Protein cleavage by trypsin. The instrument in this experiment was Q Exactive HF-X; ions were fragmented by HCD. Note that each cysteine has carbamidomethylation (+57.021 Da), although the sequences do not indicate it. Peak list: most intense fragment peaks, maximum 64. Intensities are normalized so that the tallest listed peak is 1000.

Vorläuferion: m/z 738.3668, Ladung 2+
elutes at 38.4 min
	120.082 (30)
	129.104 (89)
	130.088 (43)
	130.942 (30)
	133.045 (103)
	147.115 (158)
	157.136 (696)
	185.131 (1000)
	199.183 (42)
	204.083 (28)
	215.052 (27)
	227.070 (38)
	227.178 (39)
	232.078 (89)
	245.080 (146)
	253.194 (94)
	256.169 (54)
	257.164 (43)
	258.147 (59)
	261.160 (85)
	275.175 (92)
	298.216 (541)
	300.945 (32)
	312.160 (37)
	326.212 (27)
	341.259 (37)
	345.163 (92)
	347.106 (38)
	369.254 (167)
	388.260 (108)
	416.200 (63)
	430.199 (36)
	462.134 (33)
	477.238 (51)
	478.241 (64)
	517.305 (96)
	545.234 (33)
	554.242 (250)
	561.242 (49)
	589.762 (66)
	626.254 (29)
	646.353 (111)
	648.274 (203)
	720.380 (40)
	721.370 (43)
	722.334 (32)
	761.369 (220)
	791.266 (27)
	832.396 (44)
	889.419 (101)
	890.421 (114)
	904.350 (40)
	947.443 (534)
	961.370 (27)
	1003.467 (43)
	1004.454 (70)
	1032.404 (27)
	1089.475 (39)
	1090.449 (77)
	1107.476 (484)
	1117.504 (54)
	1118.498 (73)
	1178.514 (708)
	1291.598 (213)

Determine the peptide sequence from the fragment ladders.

At charge 2+, a precursor m/z of 738.3668 gives a neutral mass of 1474.719 Da.

Reading the y ions from the C-terminus, with water plus a proton (19.018) as the start:
y1 147.115: +128.097 = K
y2 275.175: +128.060 = Q
y3 388.260: +113.085 = L/I
y4 517.305: +129.045 = E
y5 646.353: +129.048 = E
y7 890.421: +244.068 = perhaps D + E (order unknown)
y8 947.443: +57.022 = G
y9 1107.476: +160.033 = C(+57.02)
y10 1178.514: +71.038 = A
y11 1291.598: +113.084 = L/I
What remains between the final y ion and the whole peptide (MH+)? 184.13 = perhaps A + L/I (order unknown)

b series, reading in from the N-terminus, initial value a proton (1.007):
b2 185.131: +184.124 = perhaps A + L/I (order unknown)
b3 298.216: +113.085 = L/I
b4 369.254: +71.038 = A

These singly charged ions give only part of the sequence: <184.124>LACG<244.068>EELQK. L = Leu or Ile.

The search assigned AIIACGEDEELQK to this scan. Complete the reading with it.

Gap 184.124 -> AI (184.121)
Gap 244.068 -> ED (244.070)
The whole peptide comes to 1474.697 Da, against 1474.719 measured.

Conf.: almost certain, 99%
Peak identities: {"b_2": 185.131, "y_10": 1178.514, "a_2": 157.136, "b_3": 298.216, "y_8": 947.443, "y_9": 1107.476, "y_9^2+": 554.242, "y_11": 1291.598, "b_4": 369.254, "y_1": 147.115, "ED internal": 245.080, "y_7": 890.421, "y_5": 646.353, "y_3": 388.260, "imm(C(cam))": 133.045, "y_4": 517.305, "y_2": 275.175, "IAC internal": 345.163, "AC internal": 232.078, "y_1-H2O": 129.104, "y_9-NH3": 1090.449, "y_10^2+": 589.762, "y_2-NH3": 258.147, "y_1-NH3": 130.088, "y_2-H2O": 257.164, "II-CO internal": 199.183, "II internal": 227.178, "y_9-H2O": 1089.475, "CGE internal": 347.106, "ED-H2O internal": 227.070, "a_4": 341.259, "CGED internal": 462.134, "y_9-H2O^2+": 545.234, "AC-CO internal": 204.083}